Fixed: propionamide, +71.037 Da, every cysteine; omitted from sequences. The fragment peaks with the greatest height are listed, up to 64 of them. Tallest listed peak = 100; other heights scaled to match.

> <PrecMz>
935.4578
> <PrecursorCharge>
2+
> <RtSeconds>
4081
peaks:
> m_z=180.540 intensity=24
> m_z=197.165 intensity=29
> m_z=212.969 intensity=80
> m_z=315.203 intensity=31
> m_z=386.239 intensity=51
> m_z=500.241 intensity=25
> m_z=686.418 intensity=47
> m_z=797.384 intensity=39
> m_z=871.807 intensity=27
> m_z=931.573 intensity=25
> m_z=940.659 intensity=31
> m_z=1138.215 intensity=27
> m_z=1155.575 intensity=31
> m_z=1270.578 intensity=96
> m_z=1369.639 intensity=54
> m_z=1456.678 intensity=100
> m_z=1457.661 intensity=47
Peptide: GISGVSVDMNITYMSPAK, probability 90%
Modifications: none
Calculated mass: 1868.9012 Da
Precursor mass error: -0.1 ppm
Cleavages seen: 5 of 17
Organism: Bos taurus
Observed mass: 1868.901 Da
Residues whose order the peaks leave open: G1-V5, D8-I11, T12-S15, P16-K18
Fragment annotation:
| m/z | ion |
|---|---|
| 315.20 | y3 |
| 797.38 | y7 |
| 1270.58 | y11 |
| 1369.64 | y12 |
| 1456.68 | y13 |

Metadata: The sample material stems from Bos taurus. Digestion enzyme: trypsin. Acquisition was done on Q Exactive HF.